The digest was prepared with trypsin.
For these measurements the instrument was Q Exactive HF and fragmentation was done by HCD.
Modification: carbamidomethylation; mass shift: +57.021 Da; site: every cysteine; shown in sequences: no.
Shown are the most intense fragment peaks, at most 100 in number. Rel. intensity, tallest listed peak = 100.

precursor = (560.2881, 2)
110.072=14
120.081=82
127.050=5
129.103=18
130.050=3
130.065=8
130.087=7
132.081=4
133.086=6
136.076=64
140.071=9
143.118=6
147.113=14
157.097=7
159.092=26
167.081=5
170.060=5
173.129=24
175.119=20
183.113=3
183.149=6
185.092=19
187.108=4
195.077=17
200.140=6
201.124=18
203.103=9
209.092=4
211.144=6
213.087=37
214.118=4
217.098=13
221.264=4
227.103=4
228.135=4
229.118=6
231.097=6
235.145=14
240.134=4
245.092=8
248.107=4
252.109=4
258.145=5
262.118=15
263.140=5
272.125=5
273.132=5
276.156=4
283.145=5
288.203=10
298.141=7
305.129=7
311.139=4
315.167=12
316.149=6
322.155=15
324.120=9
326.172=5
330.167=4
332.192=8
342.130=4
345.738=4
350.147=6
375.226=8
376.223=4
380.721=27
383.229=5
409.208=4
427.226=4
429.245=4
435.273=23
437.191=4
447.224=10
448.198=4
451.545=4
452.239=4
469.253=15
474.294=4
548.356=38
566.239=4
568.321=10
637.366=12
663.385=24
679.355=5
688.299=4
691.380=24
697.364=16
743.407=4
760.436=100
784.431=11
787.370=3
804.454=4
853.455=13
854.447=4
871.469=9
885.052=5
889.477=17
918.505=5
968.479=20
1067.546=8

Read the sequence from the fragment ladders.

Given a precursor m/z of 560.2881 and a charge of 2+, the neutral mass equals 1118.562 Da.

The y-ion series, read from the C-terminus, with a start of 19.018 (water plus a proton):
y1 175.119: +156.101 = R
y2 288.203: +113.084 = L/I
y3 435.273: +147.070 = F
y4 548.356: +113.083 = L/I
y5 663.385: +115.029 = D
y6 760.436: +97.051 = P
y7 889.477: +129.041 = E
Step from the final y ion to the whole peptide (MH+): 230.09 = perhaps E + T, or M + V (order unknown)

From these steps alone: [230.09 Da]EPDLFLR. Each L may be isoleucine.

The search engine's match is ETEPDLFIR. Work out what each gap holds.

The gap of 230.09 is ET, calculated 230.090.
Whole peptide: calculated 1118.561 Da, measured 1118.562.

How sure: very high
Explained peaks: 760.436: y6 | 120.081: immonium F | 548.356: y4 | 213.087: b2-H2O | 380.721: y6++ | 663.385: y5 | 435.273: y3 | 175.119: y1 | 889.477: y7 | 288.203: y2 | 203.103: a2 | 871.469: y7-H2O | 332.192: y5++ | 231.097: b2 | 326.172: internal-PDL | 342.130: b3-H2O | 743.407: y6-NH3